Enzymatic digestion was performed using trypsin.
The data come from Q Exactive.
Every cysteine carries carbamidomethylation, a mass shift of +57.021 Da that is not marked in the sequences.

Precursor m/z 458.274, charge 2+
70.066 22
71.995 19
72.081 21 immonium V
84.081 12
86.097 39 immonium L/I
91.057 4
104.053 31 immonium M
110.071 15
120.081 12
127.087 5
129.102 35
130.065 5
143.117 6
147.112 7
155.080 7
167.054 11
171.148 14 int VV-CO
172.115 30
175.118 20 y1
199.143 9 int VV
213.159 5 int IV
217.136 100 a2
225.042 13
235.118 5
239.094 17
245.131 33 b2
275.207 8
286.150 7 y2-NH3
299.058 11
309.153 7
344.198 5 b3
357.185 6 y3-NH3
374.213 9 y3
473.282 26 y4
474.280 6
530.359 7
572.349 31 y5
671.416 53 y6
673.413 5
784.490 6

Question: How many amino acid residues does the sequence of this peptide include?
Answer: It contains 8 residues.

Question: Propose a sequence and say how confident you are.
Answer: MIVVVAQR
Match confidence: 99%

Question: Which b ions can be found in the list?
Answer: b2 and b3.